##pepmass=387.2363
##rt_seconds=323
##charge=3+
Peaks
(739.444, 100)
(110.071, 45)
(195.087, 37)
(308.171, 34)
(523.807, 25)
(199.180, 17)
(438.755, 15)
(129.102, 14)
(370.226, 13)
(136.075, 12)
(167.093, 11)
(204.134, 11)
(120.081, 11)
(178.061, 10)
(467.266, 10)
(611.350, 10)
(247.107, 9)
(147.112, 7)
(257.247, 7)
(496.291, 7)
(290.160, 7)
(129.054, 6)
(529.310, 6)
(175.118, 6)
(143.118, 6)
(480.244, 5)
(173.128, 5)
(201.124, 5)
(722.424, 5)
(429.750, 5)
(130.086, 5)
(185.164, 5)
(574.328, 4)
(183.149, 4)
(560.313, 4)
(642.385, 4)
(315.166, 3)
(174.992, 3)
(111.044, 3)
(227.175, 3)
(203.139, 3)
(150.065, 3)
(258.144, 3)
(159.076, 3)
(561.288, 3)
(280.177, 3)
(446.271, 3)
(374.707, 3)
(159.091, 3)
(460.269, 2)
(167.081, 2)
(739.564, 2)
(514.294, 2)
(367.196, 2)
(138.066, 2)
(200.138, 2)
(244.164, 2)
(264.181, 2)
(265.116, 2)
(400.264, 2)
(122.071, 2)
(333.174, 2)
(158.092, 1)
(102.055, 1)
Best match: ILGHPIERPK [very high, 99%]
PTMs: none; Chemical formula: C53H90N16O13; Explained intensity: 65%; Backbone bonds with an ion: 8 of 9; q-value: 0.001; Protein's organism: Dictyostelium discoideum; Observed mass: 1158.687 Da; Residues the ladder does not order: P5-I6
Ion assignments: imm(E) at 102.055 | imm(H) at 110.071 | y1-H2O at 129.102 | y1-NH3 at 130.086 | y1 at 147.112 | internal-GH-CO at 167.093 | internal-GH at 195.087 | a2 at 199.180 | b2 at 227.175 | y2 at 244.164 | internal-LGH at 308.171 | y6++ at 370.226 | y3 at 400.264 | y7-H2O++ at 429.750 | y7++ at 438.755 | y8++ at 467.266 | y9++ at 523.807 | y4 at 529.310 | y6-NH3 at 722.424 | y6 at 739.444

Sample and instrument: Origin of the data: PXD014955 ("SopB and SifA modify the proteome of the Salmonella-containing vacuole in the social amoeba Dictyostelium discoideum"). Species listed for the study: Dictyostelium discoideum and Salmonella enterica subsp. enterica serovar Typhimurium str. 14028S. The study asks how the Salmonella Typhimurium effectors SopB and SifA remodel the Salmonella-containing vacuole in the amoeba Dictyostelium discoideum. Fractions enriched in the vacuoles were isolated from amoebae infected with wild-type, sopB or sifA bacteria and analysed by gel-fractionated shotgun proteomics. Proteins were subjected to digestion with trypsin. Which instrument and fragmentation? Q Exactive and HCD.